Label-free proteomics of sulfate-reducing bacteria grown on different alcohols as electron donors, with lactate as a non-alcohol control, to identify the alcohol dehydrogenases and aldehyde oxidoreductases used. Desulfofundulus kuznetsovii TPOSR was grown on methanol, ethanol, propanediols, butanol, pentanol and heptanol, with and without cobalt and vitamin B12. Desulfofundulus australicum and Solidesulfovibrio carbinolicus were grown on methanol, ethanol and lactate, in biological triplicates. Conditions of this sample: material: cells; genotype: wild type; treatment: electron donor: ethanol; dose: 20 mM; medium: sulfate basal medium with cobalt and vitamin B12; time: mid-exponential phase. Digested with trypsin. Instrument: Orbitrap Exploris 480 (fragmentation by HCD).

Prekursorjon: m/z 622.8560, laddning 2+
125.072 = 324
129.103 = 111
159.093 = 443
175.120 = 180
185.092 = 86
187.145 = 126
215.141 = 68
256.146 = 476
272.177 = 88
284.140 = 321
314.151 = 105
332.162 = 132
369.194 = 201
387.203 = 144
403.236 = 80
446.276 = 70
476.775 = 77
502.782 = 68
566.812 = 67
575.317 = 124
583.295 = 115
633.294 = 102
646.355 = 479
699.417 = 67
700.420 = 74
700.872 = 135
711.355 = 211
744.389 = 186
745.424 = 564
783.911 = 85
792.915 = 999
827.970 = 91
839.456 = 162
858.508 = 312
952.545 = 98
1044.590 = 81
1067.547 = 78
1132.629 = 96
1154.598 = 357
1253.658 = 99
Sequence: LSWLVAEISAR (confident, 99%)
PTMs: none
Elemental formula: C57H93N15O16
Theoretical neutral mass: 1243.6925 Da
Bond coverage: 7 of 10
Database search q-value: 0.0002
Source protein: Pyruvate carboxylase (C3Y92_12890, A0A4P6HN69)
Location: 473-483
Order not fixed by the main ion series: L1-S2, I8-A10
Fragment ions:
175.12 y(1) +R
446.28 y(4) +ISA
575.32 y(5) +E
646.36 y(6) +A
745.42 y(7) +V
858.51 y(8) +L
1044.59 y(9) +W
387.20 b(3) +LSW
369.19 b(3)-H2O
159.09 immonium W